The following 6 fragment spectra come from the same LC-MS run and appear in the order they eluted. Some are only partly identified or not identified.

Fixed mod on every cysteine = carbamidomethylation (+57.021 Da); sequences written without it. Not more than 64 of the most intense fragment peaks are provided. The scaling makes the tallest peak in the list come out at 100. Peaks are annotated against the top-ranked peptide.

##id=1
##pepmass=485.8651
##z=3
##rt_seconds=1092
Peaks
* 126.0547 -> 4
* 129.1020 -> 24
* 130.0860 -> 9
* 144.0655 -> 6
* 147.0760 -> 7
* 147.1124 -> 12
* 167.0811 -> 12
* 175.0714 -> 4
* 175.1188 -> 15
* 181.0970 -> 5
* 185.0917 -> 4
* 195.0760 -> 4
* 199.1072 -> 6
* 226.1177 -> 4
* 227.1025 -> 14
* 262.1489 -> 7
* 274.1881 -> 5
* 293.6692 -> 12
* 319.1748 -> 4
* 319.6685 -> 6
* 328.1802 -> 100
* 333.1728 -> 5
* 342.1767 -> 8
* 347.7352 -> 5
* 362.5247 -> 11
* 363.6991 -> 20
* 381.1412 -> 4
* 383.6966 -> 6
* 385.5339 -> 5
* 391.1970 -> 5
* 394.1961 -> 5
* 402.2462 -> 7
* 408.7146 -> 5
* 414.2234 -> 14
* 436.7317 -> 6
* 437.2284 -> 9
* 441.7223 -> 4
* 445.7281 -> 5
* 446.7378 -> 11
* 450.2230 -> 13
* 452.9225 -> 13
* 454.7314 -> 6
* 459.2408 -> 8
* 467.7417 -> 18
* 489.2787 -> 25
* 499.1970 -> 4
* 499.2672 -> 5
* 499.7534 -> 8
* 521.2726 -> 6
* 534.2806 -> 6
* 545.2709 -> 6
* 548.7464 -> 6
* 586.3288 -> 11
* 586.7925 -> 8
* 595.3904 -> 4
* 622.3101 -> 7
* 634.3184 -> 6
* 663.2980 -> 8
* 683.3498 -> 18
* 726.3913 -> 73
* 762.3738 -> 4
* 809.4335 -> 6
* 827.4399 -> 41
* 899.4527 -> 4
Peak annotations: 175.1188 y1 +R, 262.1489 y2 +S, 391.1970 y3 +E, 634.3184 y5 +DK, 175.0714 b2 +SS, 408.7146 y7-H3PO4++, 459.2408 y8-H3PO4++, 548.7464 y9-H2O++, 147.0760 a2
What it could be:
1) SSS[Phospho]VTS[Phospho]IDKESR (0.65)
2) SSSVT[Phospho]S[Phospho]IDKESR (0.10)
3) SSS[Phospho]VT[Phospho]SIDKESR (0.05)
4) another sequence or form (0.20)

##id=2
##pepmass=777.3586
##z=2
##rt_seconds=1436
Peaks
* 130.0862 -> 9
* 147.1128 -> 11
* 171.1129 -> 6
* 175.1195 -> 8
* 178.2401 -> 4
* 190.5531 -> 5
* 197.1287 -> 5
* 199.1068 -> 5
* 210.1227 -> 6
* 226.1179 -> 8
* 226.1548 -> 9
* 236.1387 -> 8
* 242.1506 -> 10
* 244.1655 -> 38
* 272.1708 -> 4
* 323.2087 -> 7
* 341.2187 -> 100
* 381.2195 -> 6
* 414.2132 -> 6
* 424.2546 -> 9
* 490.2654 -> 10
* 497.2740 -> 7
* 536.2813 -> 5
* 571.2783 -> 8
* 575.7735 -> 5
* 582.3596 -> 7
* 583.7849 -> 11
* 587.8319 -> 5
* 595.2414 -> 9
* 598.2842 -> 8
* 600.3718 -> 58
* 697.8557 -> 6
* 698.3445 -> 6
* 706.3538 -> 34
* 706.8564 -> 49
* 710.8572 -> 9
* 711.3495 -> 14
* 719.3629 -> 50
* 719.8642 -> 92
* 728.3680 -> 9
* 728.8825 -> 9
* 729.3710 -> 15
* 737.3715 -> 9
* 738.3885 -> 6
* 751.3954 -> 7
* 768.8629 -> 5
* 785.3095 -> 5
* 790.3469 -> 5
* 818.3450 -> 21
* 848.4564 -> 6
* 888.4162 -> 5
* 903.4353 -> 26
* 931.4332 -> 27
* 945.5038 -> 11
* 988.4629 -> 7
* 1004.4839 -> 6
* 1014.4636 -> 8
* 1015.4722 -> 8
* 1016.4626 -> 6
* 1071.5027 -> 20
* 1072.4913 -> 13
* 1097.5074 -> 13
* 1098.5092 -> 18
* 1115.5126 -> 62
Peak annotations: 147.1128 y1 +K, 244.1655 y2 +P, 341.2187 y3 +P, 414.2132 b3 +RQE, 818.3450 b7, 931.4332 b8 +I, 130.0862 y1-NH3, 226.1548 y2-H2O, 323.2087 y3-H2O, 424.2546 y4-H3PO4, 1014.4636 b9-H2O, 1115.5126 b10-H3PO4, 790.3469 a7, 903.4353 a8, 728.3680 precursor-H3PO4++, 1015.4722 b9-H2O M+1
What it could be:
1) RQEMESGITT[Phospho]PPK (0.85)
2) RQEMESGIT[Phospho]TPPK (0.10)
PTMs: phosphorylation on T10
Protein: Neurofibromin (Nf1, Q04690)
Protein positions: 2558-2570

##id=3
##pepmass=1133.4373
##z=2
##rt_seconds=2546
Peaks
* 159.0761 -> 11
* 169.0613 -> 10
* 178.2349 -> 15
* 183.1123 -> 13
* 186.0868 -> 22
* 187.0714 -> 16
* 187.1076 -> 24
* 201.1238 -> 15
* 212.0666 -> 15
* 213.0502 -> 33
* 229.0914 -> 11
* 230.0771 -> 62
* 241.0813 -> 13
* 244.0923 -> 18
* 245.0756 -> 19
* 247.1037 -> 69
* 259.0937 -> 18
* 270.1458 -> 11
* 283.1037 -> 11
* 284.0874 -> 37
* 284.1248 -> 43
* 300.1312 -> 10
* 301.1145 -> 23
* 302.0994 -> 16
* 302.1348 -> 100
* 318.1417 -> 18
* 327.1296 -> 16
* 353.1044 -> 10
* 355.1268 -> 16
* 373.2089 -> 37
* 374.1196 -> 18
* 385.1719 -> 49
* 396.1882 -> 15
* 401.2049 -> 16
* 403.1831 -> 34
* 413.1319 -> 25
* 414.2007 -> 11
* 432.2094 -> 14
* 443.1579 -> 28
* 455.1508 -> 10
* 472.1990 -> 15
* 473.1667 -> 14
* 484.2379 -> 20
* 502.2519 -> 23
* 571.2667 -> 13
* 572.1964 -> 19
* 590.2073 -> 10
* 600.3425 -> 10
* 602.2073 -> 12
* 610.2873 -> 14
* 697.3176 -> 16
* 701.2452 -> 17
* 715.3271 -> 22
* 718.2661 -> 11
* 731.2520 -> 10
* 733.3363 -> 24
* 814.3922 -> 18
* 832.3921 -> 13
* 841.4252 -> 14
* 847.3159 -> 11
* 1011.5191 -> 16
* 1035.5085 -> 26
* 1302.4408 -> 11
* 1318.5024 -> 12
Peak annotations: 247.1037 y2 +NN, 318.1417 y3 +A, 187.1076 b2 +VS, 302.1348 b3 +D, 401.2049 b4 +V, 502.2519 b5 +T, 733.3363 b8 +SSG, 229.0914 y2-H2O, 230.0771 y2-NH3, 300.1312 y3-H2O, 301.1145 y3-NH3, 473.1667 y5-NH3, 602.2073 y6-NH3, 731.2520 y7-NH3, 284.1248 b3-H2O, 484.2379 b5-H2O, 571.2667 b6-H2O, 715.3271 b8-H2O, 814.3922 b9-H2O, 373.2089 a4, 244.0923 int(GDA), 284.0874 int(EGD-H2O), 302.0994 int(EGD), 374.1196 int(DEE), 403.1831 int(SDVT)
What it could be:
1) VSDVTSSGVQS[Phospho]FDEEEGDANN (0.90)
PTMs: phosphorylation on S11
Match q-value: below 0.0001
Protein: Protein FAM131B (Fam131b, Q3TY60)
Protein positions: 312-332

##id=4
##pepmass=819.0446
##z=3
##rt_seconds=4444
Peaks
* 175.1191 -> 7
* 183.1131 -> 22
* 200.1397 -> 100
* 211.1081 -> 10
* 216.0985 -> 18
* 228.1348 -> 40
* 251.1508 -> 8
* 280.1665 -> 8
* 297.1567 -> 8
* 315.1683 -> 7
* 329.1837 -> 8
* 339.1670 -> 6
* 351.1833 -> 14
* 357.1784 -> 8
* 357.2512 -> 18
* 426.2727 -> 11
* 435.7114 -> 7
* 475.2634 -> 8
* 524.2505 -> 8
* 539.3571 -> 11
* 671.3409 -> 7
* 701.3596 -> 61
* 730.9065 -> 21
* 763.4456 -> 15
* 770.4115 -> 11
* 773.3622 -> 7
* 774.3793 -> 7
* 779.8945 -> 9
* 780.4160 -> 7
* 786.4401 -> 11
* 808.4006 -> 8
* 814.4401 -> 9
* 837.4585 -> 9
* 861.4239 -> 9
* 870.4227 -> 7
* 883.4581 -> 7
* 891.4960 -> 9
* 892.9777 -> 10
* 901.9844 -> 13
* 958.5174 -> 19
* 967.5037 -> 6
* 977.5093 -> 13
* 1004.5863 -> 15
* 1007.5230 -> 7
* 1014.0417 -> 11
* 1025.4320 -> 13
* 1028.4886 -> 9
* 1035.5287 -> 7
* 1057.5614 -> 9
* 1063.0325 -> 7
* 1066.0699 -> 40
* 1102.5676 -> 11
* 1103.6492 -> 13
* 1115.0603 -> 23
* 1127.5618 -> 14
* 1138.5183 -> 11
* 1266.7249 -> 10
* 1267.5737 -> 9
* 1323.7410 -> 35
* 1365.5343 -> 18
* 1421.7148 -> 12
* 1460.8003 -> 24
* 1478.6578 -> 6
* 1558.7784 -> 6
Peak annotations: 175.1191 y1 +R, 475.2634 y4 +AQT, 701.3596 y6 +PE, 351.1833 y6++, 814.4401 y7 +I, 977.5093 y8 +Y, 1365.5343 b12, 1025.4320 b10-H3PO4, 1138.5183 b11-H3PO4
What it could be:
1) [Gln->pyro-Glu]-QNS[Phospho]ATERADSIEIYIPEAQTR (0.55)
2) [Gln->pyro-Glu]-QNSAT[Phospho]ERADSIEIYIPEAQTR (0.20)
3) [Gln->pyro-Glu]-QNSATERADS[Phospho]IEIYIPEAQTR (0.15)
Protein: Disks large-associated protein 2 (Dlgap2, Q8BJ42)
Protein positions: 1038-1058

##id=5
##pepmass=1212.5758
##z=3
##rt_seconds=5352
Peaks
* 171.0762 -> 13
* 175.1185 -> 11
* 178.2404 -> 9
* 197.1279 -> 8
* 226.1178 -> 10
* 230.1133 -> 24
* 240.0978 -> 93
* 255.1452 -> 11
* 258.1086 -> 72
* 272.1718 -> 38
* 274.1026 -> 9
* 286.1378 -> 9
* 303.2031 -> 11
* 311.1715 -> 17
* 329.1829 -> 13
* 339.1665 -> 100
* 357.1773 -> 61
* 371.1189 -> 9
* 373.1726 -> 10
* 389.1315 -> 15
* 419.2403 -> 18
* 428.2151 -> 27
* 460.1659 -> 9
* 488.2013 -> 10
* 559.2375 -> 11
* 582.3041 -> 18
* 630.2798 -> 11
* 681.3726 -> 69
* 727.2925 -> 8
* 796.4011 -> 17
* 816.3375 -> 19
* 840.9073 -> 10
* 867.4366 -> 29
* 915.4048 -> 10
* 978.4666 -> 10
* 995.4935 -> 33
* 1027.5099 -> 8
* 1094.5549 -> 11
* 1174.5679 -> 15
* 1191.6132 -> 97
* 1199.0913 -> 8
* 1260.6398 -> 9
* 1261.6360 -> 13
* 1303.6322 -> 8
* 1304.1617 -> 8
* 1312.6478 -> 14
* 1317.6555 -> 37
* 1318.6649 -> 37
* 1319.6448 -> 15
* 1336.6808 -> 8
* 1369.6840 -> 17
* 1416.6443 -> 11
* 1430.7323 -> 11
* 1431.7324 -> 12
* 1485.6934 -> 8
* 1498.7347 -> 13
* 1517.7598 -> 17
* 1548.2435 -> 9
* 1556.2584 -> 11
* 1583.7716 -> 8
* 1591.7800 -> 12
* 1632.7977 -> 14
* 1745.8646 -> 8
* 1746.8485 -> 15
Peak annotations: 175.1185 y1 +R, 272.1718 y2 +P, 419.2403 y3 +F, 582.3041 y4 +Y, 681.3726 y5 +V, 796.4011 y6 +D, 867.4366 y7 +A, 995.4935 y8 +Q, 1094.5549 y9 +V, 1191.6132 y10 +P, 171.0762 b2 +[Acetyl]-AG, 258.1086 b3 +S, 357.1773 b4 +V, 428.2151 b5 +A, 816.3375 b9, 915.4048 b10 +V, 255.1452 y2-NH3, 978.4666 y8-NH3, 1260.6398 y11-H3PO4, 1317.6555 y12-H3PO4, 1430.7323 y13-H3PO4, 1745.8646 y16-H3PO4, 240.0978 b3-H2O, 339.1665 b4-H2O, 727.2925 b8-H2O, 230.1133 a3, 329.1829 a4, 197.1279 int(PV), 274.1026 int(ADS), 286.1378 int(VAD), 373.1726 int(SVAD), 389.1315 int(ADSD), 1261.6360 y11-H3PO4 M+1, 1318.6649 y12-H3PO4 M+1, 1431.7324 y13-H3PO4 M+1
What it could be:
1) [Acetyl]-AGSVADSDAVVKLDDGHLNNSLGS[Phospho]PVQADVYFPR (0.99)
PTMs: acetylation on the N-terminus and phosphorylation on S24
Protein: Galectin-related protein (Lgalsl, Q8VED9)
Protein positions: 2-35

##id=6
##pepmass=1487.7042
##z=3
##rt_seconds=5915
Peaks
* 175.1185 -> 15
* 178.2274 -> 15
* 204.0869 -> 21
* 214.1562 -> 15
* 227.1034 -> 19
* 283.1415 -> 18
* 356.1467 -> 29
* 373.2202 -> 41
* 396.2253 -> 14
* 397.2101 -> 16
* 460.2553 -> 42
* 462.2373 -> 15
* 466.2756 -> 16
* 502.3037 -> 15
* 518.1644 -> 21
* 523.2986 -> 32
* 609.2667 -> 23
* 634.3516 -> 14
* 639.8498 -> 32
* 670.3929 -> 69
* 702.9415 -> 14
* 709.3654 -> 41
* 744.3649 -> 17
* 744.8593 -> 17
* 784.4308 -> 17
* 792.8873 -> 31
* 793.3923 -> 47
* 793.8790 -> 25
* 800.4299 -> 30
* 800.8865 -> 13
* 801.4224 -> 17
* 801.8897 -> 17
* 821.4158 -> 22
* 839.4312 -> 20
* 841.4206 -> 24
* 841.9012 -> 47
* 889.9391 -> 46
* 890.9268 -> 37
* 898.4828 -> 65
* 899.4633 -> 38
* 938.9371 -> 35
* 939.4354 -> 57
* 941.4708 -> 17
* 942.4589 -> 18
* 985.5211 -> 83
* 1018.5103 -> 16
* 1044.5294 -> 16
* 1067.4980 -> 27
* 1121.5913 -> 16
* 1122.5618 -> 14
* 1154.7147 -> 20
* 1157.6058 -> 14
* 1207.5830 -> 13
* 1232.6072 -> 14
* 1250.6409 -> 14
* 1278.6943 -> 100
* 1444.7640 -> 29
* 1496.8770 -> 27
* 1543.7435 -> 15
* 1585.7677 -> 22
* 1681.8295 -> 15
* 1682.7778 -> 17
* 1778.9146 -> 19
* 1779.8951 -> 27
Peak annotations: 175.1185 y1 +R, 373.2202 y3 +PT, 460.2553 y4 +S, 670.3929 y6 +PL, 801.4224 y7 +M, 898.4828 y8 +P, 985.5211 y9 +S, 1278.6943 y12 +PPV, 639.8498 y12++, 744.8593 b13++, 1444.7640 y14-H3PO4, 396.2253 b4-H2O, 397.2101 b4-NH3, 800.8865 b14-NH3++, 942.4589 b17-NH3++, 214.1562 a2, 356.1467 int(PEE)
What it could be:
1) QLTACPELPHNVQEILGLAQPEEPSS[Phospho]PS[Phospho]PPVSPMPLSPTR (0.55)
2) QLTACPELPHNVQEILGLAQPEEPS[Phospho]SPS[Phospho]PPVSPMPLSPTR (0.20)
3) QLT[Phospho]ACPELPHNVQEILGLAQPEEPSSPS[Phospho]PPVSPMPLSPTR (0.10)
4) another sequence or form (0.15)
Protein: TBC1 domain family member 17 (Tbc1d17, Q8BYH7)
Protein positions: 577-616

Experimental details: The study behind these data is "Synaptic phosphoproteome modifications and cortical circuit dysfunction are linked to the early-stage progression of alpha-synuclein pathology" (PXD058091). The sample analysed here came from Mus musculus. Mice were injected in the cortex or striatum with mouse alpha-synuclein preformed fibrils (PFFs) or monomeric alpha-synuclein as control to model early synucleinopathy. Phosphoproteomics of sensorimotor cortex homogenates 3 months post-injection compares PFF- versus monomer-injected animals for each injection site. Sample conditions: strain: C57; material: sensorimotor cortex homogenate; treatment: alpha-synuclein preformed fibrils; time: 3 months post-injection; extract: phosphopeptide enrichment (PolyMAC). The proteins were cleaved with trypsin. Fragmentation: HCD; instrument: Orbitrap Fusion Lumos.